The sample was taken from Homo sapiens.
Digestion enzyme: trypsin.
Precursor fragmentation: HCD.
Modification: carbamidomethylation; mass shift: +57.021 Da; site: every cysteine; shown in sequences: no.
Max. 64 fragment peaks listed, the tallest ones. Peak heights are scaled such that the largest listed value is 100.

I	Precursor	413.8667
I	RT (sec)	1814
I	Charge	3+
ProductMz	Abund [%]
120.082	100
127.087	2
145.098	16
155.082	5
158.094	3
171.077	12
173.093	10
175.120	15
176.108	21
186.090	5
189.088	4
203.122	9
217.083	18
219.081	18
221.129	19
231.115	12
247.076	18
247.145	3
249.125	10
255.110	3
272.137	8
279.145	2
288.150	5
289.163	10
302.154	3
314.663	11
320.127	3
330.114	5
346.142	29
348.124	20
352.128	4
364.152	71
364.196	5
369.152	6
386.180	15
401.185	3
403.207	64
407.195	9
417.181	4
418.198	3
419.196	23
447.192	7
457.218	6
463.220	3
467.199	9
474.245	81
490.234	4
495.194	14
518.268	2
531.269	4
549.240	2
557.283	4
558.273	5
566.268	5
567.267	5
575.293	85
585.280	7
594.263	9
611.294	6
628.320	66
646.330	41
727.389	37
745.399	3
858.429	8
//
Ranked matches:
1. FTDMVATANNR (99%)
Modified residues: none | Elemental formula: C51H82N16O18S | Calculated monoisotopic mass: 1238.5714 Da | Explained intensity: 86% | Backbone bonds with an ion: 9 of 10 | Protein's organism: Homo sapiens | Precursor neutral mass: 1238.578 Da | Order taken from the database: F1-T2
Matched peaks:
  120.08 imm F
  145.10 AT-CO internal
  155.08 AT-H2O internal
  158.09 y1-NH3+
  173.09 AT internal
  175.12 y1+
  186.09 AN internal
  189.09 TD-CO internal
  217.08 TD internal
  219.08 DM-CO internal
  221.13 a2+
  231.12 b2-H2O+
  247.08 DM internal
  249.13 b2+
  272.14 y2-NH3+
  279.15 y5-H2O++
  288.15 y5++
  289.16 y2+
  302.15 MVA internal
  314.66 y6-H2O++
  330.11 TDM-H2O internal
  346.14 b3-H2O+
  348.12 TDM internal
  364.15 b3+
  364.20 y7-H2O++
  386.18 y3-NH3+
  403.21 y3+
  417.18 DMVA internal
  447.19 TDMV internal
  457.22 y4-NH3+
  467.20 a4+
  474.25 y4+
  495.19 b4+
  557.28 y5-H2O+
  566.27 a5+
  575.29 y5+
  594.26 b5+
  628.32 y6-H2O+
  646.33 y6+
  727.39 y7-H2O+
  745.40 y7+
  858.43 y8-H2O+